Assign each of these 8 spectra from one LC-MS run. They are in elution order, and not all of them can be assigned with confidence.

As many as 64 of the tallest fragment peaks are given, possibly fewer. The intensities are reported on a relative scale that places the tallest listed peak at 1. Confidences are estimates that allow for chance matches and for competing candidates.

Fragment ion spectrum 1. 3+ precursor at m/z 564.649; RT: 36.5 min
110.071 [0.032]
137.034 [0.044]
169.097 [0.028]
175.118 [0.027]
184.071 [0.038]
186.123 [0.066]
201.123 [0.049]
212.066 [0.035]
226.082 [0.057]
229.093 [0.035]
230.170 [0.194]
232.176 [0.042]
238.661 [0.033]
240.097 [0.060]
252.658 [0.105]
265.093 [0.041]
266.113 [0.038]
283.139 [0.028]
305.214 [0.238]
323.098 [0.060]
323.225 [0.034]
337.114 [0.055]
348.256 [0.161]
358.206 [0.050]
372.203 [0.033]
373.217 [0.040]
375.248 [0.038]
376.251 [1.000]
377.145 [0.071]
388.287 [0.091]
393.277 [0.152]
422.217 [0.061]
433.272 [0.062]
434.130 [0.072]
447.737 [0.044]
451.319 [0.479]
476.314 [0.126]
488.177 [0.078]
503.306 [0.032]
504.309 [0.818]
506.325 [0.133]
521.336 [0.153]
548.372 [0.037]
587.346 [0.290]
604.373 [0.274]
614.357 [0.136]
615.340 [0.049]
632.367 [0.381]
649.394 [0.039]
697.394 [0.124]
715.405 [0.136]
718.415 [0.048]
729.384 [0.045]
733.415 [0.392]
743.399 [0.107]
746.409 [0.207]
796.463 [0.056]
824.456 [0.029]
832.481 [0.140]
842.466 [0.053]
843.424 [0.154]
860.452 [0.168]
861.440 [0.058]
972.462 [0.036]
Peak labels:
y1 +K[TMTpro]: 451.319
y2 +H[Oxidation]: 604.373
y3 +E: 733.415
y4 +V: 832.481
b1 +[TMTpro]-A: 376.251
b2 +Q: 504.309
b3 +Q: 632.367
b4 +N: 746.409
b5 +N: 860.452
y2-NH3: 587.346
y3-H2O: 715.405
y3-H2O++: 358.206
b3-H2O: 614.357
b3-NH3: 615.340
b4-NH3: 729.384
b5-NH3: 843.424
a1: 348.256
a2: 476.314
a4: 718.415
internal NN: 229.093
imm. H: 110.071
whole tag: 305.214
Shortlist:
* [TMTpro]-AQQNNVEH[Oxidation]K[TMTpro], 75%
Precursor neutral mass: 1690.925 Da

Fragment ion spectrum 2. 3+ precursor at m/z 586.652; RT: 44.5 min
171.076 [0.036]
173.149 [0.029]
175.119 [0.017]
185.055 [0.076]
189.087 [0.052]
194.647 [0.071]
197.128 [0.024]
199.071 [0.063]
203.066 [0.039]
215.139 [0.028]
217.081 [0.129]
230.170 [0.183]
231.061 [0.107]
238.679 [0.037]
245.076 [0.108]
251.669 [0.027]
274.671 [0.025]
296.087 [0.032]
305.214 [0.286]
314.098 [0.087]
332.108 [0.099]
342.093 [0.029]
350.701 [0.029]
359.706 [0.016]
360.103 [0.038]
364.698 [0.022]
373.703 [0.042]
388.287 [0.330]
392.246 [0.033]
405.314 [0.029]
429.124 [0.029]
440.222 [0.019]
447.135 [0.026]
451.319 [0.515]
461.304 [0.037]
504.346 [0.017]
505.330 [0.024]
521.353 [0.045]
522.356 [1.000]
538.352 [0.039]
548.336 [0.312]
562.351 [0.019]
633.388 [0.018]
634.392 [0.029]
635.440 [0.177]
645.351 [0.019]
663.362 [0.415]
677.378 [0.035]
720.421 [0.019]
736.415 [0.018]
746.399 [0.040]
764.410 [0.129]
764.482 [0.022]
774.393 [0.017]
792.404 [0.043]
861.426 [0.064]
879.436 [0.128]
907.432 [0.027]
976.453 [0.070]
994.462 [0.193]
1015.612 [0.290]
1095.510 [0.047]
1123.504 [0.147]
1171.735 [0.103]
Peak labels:
y1 +K[TMTpro]: 451.319
y2 +A: 522.356
y3 +I: 635.440
y4 +E: 764.482
b2 +K[TMTpro]D: 548.336
b2++: 274.671
b3 +D: 663.362
b4 +T: 764.410
b5 +D: 879.436
b5++: 440.222
b6 +D: 994.462
b7 +E: 1123.504
y2-H2O: 504.346
y2-NH3: 505.330
b3-H2O: 645.351
b4-H2O: 746.399
b4-H2O++: 373.703
b5-H2O: 861.426
b6-H2O: 976.453
a1: 405.314
a4: 736.415
a7: 1095.510
internal DT-CO: 189.087
internal DT-H2O: 199.071
internal DD-CO: 203.066
internal DT: 217.081
internal DD: 231.061
internal DE: 245.076
internal DDT-H2O: 314.098
internal DDT: 332.108
internal DDE-H2O: 342.093
internal DDE: 360.103
internal DDTD: 447.135
whole tag: 305.214
Shortlist:
* K[TMTpro]DDTDDEIAK[TMTpro], 98%
Mods: a TMTpro tag on K1 and a TMTpro tag on K10
Precursor neutral mass: 1756.934 Da

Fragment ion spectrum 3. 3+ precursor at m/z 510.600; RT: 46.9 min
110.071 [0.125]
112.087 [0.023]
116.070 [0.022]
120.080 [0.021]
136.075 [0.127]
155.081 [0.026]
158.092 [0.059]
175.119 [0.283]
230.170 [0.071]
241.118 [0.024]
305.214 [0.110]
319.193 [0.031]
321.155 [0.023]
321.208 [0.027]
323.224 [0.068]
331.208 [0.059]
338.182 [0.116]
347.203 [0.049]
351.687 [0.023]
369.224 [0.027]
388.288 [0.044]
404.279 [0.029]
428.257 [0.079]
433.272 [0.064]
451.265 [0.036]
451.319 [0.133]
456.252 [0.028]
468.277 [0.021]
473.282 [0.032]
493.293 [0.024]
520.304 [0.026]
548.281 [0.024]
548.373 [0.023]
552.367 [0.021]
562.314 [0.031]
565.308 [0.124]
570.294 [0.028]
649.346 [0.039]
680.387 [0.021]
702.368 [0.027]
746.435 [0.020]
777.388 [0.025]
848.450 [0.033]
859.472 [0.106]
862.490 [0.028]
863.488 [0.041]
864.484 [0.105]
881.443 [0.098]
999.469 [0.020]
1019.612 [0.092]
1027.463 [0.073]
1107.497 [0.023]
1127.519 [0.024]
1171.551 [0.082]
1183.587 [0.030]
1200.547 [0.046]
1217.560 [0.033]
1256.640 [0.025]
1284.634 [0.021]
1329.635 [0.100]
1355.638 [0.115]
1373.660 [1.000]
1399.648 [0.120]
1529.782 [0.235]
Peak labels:
y1 +R: 175.119
y3 +TA: 347.203
y8: 881.443
b2 +[TMTpro]-TN: 520.304
b3 +E: 649.346
b8: 1183.587
b9 +T: 1284.634
y1-NH3: 158.092
y10-NH3: 1107.497
b4-H2O: 702.368
a9: 1256.640
precursor: 1529.782
imm. R-NH3: 112.087
whole tag: 305.214
Shortlist:
* [TMTpro]-TNEAQAIETAR plus a sodium ion in place of a proton (+21.982 Da), site not determined, 40%
Precursor neutral mass: 1528.778 Da

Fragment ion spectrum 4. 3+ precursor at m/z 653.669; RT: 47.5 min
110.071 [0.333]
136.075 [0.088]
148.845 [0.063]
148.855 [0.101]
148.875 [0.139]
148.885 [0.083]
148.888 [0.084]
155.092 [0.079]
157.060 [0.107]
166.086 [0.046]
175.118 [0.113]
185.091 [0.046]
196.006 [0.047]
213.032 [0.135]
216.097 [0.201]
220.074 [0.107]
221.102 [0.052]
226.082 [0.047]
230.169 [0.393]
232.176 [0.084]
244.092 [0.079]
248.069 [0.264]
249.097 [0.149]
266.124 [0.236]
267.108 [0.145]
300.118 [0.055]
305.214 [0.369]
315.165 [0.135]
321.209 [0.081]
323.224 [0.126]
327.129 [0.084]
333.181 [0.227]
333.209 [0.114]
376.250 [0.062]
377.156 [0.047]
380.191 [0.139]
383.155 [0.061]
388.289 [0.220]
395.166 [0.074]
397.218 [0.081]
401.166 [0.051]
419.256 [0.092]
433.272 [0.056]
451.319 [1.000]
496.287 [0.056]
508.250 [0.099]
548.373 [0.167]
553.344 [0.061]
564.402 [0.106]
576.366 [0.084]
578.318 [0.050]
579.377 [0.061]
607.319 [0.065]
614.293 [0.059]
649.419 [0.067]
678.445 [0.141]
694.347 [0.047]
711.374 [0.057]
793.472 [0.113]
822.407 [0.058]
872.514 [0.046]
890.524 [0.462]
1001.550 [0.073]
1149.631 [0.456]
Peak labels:
y1 +K[TMTpro]: 451.319
y2 +I: 564.402
y3 +N: 678.445
y4 +D: 793.472
y5 +P: 890.524
y7++ +HQ: 578.318
b2 +SC[Carbamidomethyl]: 248.069
y5-H2O: 872.514
y6-NH3: 1001.550
a2: 220.074
internal SQV: 315.165
internal PDN: 327.129
internal EHQ-H2O: 377.156
internal LEH: 380.191
internal EHQ: 395.166
internal LEHQ: 508.250
imm. H: 110.071
whole tag: 305.214
Shortlist:
* SC[Carbamidomethyl]SQVLEHQPDNIK[TMTpro], 99%
Mods: carbamidomethylation on C2 and a TMTpro tag on K14
Precursor neutral mass: 1957.985 Da

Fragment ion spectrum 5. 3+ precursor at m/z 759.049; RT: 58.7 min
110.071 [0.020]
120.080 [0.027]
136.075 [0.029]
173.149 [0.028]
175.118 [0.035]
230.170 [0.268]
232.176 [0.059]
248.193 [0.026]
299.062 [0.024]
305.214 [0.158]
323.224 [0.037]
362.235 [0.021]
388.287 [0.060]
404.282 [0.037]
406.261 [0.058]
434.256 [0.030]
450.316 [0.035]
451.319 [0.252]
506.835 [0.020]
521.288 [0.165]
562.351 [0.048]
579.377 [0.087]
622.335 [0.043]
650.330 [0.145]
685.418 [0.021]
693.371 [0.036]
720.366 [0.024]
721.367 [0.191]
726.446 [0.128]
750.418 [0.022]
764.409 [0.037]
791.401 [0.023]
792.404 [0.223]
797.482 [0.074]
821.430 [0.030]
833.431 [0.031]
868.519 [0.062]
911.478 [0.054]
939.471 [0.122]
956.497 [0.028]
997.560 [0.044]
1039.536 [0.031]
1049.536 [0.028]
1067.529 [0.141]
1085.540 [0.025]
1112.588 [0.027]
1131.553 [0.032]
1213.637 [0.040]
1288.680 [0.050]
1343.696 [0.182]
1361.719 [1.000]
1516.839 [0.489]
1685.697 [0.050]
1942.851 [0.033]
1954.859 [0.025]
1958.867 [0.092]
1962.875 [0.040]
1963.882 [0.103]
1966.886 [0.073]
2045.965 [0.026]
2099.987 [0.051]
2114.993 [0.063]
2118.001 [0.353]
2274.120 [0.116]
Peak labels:
y1 +K[TMTpro]: 451.319
b1 +[TMTpro]-G: 362.235
b8: 1039.536
imm. F: 120.080
whole tag: 305.214
Shortlist:
* [TMTpro]-GTSFEAAATSGGSASSEK[TMTpro] with a sodium ion in place of a proton (+21.982 Da); the site is not settled, 30%
Precursor neutral mass: 2274.125 Da

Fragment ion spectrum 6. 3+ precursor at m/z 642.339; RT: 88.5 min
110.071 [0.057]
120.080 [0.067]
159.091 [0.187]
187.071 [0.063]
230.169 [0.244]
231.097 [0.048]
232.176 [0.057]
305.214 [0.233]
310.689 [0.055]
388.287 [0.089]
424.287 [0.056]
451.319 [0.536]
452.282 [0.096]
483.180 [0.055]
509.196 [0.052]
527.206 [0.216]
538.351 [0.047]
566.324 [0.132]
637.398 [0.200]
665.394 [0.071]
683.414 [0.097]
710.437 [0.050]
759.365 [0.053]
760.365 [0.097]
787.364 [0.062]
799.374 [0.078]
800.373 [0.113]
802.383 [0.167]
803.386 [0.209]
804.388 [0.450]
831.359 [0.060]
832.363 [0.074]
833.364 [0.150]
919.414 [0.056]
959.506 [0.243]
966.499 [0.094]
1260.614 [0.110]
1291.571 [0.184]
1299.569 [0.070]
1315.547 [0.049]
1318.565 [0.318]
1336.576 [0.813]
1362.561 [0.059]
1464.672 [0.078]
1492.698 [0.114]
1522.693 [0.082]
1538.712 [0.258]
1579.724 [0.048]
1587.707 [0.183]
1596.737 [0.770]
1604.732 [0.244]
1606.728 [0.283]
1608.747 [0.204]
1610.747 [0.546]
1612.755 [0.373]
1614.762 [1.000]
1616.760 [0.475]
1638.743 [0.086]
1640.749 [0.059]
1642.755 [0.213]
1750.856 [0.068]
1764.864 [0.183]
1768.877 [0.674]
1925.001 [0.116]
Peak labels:
y1 +K[TMTpro]: 451.319
y6: 959.506
y8 +WD: 1260.614
b1 +[TMTpro]-F: 452.282
b2 +N: 566.324
b3 +V: 665.394
b5 +WD: 966.499
a1: 424.287
a3: 637.398
precursor: 1925.001
imm. F: 120.080
imm. W: 159.091
whole tag: 305.214
Shortlist:
* [TMTpro]-FNVWDTAGQEK[TMTpro] + a sodium ion in place of a proton (+21.982 Da) (site open), 40%
Precursor neutral mass: 1923.995 Da

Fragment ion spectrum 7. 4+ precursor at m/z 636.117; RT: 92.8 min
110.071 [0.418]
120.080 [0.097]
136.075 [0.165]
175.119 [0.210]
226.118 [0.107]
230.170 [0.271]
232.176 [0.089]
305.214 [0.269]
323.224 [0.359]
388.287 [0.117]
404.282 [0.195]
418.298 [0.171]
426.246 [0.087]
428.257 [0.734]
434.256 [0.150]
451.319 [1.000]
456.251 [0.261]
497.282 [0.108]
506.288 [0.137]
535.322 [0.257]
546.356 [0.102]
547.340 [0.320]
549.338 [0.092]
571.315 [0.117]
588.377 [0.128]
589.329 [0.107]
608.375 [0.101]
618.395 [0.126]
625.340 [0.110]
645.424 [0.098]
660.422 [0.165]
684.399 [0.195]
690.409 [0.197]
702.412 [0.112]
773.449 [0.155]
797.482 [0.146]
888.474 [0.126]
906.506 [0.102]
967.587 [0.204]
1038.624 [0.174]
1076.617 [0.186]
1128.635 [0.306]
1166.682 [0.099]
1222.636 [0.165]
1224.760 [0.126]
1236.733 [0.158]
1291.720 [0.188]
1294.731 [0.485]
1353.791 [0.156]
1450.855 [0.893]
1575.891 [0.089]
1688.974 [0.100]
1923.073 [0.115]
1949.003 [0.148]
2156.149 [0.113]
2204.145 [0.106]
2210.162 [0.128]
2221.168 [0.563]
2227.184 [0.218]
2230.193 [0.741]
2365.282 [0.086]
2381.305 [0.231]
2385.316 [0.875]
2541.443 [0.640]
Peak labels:
y1 +K[TMTpro]: 451.319
y9: 1575.891
y10 +L: 1688.974
y12 +AY: 1923.073
b2 +[TMTpro]-NS: 506.288
b4 +IA: 690.409
precursor: 2541.443
imm. Y: 136.075
whole tag: 305.214
Shortlist:
* [TMTpro]-NSIAYLDEAAGNLK[TMTpro]K[TMTpro] with a sodium ion in place of a proton (+21.982 Da) (unlocalised), 40%
Precursor neutral mass: 2540.439 Da

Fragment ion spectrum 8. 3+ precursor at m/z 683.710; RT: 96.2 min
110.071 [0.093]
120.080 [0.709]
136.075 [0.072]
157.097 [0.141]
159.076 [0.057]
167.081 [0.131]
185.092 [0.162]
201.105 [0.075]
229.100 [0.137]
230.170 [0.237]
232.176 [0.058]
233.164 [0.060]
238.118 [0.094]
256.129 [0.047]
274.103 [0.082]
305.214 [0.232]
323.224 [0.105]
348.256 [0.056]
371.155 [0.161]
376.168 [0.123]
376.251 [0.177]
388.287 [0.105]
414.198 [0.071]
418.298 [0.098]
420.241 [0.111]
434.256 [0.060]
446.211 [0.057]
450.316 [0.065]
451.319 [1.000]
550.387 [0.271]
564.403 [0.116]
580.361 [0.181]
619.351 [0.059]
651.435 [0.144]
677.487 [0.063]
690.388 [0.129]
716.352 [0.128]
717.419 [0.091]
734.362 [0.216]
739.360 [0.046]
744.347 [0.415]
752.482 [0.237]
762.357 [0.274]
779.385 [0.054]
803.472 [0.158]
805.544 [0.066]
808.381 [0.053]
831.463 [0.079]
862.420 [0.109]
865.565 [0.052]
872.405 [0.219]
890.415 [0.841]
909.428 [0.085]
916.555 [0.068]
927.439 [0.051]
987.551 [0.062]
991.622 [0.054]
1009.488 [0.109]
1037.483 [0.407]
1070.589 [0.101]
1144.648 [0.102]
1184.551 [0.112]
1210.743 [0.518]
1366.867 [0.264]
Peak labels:
y1 +K[TMTpro]: 451.319
y2 +V: 550.387
y3 +T: 651.435
y4 +T: 752.482
y5 +I: 865.565
y7++ +FF: 580.361
b1 +[TMTpro]-D: 420.241
b5: 762.357
b6 +Q: 890.415
b7 +F: 1037.483
b8 +F: 1184.551
b5-H2O: 744.347
b6-H2O: 872.405
a5: 734.362
a6: 862.420
a7: 1009.488
imm. F: 120.080
whole tag: 305.214
Shortlist:
* [TMTpro]-DTN[Ammonia-loss]GSQFFITTVK[TMTpro], 65%
* [TMTpro]-DTNGSQ[Ammonia-loss]FFITTVK[TMTpro], 5%
Precursor neutral mass: 2048.108 Da

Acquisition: Sample: Mus musculus. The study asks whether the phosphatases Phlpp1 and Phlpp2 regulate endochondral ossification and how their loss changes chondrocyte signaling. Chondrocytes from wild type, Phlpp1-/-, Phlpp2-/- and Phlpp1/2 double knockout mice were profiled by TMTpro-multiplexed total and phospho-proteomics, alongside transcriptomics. Recorded for this sample: material: chondrocytes; extract: total protein (unenriched); fraction: 11. Peptides were produced with trypsin as the protease. Acquisition was done on Orbitrap Fusion Lumos.